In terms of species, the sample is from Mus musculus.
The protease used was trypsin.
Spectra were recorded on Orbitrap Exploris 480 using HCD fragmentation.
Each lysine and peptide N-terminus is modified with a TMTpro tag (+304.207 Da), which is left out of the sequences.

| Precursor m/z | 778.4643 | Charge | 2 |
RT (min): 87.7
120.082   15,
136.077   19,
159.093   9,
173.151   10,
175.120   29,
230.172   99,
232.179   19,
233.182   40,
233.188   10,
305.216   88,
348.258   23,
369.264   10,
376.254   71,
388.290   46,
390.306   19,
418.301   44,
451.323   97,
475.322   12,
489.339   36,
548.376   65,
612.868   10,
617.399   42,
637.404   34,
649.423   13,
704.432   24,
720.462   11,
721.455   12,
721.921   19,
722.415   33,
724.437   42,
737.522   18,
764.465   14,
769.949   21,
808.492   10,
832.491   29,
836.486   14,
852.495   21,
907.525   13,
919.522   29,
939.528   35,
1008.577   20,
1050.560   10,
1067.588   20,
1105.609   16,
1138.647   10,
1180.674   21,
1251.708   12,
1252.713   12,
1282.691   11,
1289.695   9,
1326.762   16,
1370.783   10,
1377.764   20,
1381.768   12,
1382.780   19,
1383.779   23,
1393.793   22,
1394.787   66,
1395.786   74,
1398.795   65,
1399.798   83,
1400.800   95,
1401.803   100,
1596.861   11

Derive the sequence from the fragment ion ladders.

The precursor ion at m/z 778.4643 carries charge 2+, so its neutral mass is 1554.914 Da.

Start at 19.018 (water plus a proton) and follow the y series from the C-terminus:
y1 451.323: +432.305 = K(+304.21)
y2 637.404: +186.081 = W
y3 724.437: +87.033 = S
y4 852.495: +128.058 = Q
y5 939.528: +87.033 = S
y6 1067.588: +128.060 = Q
y7 1180.674: +113.086 = L/I
From: last y ion; to: whole peptide (MH+); difference: 375.25 = A with the terminal +304.21

b ladder (N-terminus first), start = proton (1.007):
b1 376.254: +375.247 = A with the terminal +304.21
b2 489.339: +113.085 = L/I
b3 617.399: +128.060 = Q
b4 704.432: +87.033 = S
b5 832.491: +128.059 = Q
b6 919.522: +87.031 = S
b7 1105.609: +186.087 = W
Remainder from the last b ion to MH+ minus water: 432.30 = K(+304.21)

Result: ALQSQSWK, 1554.902 Da (calculated). Telling L from I takes more than these masses.

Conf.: almost certain, 99%
Peak assignments:
159.093	imm. W
305.216	cleaved tag
348.258	a1
376.254	b1
451.323	y1
489.339	b2
617.399	b3
637.404	y2
704.432	b4
724.437	y3
769.949	p-17(2+)
832.491	b5
852.495	y4
919.522	b6
939.528	y5
1050.560	y6-17
1067.588	y6
1105.609	b7
1180.674	y7